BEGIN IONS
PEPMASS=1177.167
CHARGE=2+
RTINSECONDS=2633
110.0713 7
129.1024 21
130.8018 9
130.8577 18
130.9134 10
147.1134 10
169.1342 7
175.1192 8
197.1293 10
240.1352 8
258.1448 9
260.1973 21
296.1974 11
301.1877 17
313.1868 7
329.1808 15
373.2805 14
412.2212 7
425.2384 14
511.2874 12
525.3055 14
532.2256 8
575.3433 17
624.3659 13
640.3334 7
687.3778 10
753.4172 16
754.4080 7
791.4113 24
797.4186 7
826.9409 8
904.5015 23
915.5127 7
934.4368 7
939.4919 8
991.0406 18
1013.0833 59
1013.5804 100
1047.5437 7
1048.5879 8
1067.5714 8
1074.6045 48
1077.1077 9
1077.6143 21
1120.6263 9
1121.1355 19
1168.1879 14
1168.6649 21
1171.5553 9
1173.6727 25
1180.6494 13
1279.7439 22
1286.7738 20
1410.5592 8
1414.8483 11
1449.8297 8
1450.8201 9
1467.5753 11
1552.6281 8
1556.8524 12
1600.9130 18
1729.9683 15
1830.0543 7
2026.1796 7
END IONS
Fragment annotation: y1 147.1134 | y2 260.1973 | y3 373.2805 | y5 575.3433 | y7 791.4113 | y8 904.5015 | y10 1074.6045 | y11 1173.6727 | y12 1286.7738 | y13 1414.8483 | y15 1600.9130 | y16 1729.9683 | y19 2+ 1013.0833 | y20 2+ 1048.5879 | y21 2+ 1077.1077 | y22 2+ 1120.6263 | b3 258.1448 | b4 329.1808 | b6 525.3055 | b7 624.3659 | b8 753.4172 | b10 939.4919 | b11 1067.5714 | b12 1180.6494 | b13 1279.7439 | b15 1449.8297 | b20 2+ 991.0406 | y1-H2O 129.1024 | b3-H2O 240.1352 | a4 301.1877 | precursor-NH3 2+ 1168.6649 | internal PV-CO 169.1342 | internal PV 197.1293 | internal PVV 296.1974 | internal PVVE 425.2384 | y19 2+ isotope 1013.5804 | y21 2+ isotope 1077.6143 | y22 2+ isotope 1121.1355
Peptide candidates:
  ISGAPVVEGEKLVGILSESDIIK, 0.75
  ISGAPVVEGEKLVGLLSESDIIK, 0.25
Precursor neutral mass: 2352.319 Da

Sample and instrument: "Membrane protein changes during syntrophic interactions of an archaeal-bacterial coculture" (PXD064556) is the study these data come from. Organisms in this study: Nitratidesulfovibrio vulgaris str. Hildenborough and Methanococcus maripaludis S2. Digestion: trypsin. Mass spectrometer: Orbitrap Exploris 480. Fragmentation method: HCD.